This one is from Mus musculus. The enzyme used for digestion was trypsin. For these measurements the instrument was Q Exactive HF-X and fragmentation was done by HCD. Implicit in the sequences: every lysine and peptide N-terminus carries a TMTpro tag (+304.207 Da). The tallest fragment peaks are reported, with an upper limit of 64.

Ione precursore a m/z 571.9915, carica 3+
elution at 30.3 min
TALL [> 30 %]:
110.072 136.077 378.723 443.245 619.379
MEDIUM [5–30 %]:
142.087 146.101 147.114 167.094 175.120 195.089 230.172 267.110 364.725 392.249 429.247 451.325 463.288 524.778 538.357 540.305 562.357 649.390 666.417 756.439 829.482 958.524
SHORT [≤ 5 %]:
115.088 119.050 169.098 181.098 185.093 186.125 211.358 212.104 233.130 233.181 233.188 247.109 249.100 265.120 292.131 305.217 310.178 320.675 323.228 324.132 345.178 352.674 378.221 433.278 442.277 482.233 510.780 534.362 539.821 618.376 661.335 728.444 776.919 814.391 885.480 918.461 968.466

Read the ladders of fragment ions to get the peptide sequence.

The 3+ precursor at m/z 571.9915 corresponds to a neutral mass of 1712.953 Da.

y ions in order from the C-terminus, measured from water plus a proton (19.018):
y1 451.325: +432.307 = K(+304.21)
y2 538.357: +87.032 = S
y3 666.417: +128.060 = Q
y4 829.482: +163.065 = Y
y5 958.524: +129.042 = E
Delta mass, final y ion to intact peptide (MH+): 755.44 = a gap, not read here

In the b series, reading runs from the N-terminus and begins at a proton (1.007):
b1 392.249: +391.242 = S with the terminal +304.21
b2 463.288: +71.039 = A
b3 562.357: +99.069 = V
b4 619.379: +57.022 = G
b5 756.439: +137.060 = H
b6 885.480: +129.041 = E

The matched peptide is SAVGHEYQSK, calculated mass 1712.934 Da.

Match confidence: high, 99%
Ions assigned:
451.325,y1
538.357,y2
666.417,y3
829.482,y4
958.524,y5
392.249,b1
463.288,b2
562.357,b3
619.379,b4
756.439,b5
378.723,b5++
885.480,b6
443.245,b6++
524.778,b7++
649.390,y3-NH3
534.362,a3
728.444,a5
167.094,internal GH-CO
195.089,internal GH
249.100,internal HE-H2O
267.110,internal HE
292.131,internal YQ
324.132,internal GHE
110.072,Imm-H
136.077,Imm-Y
305.217,intact tag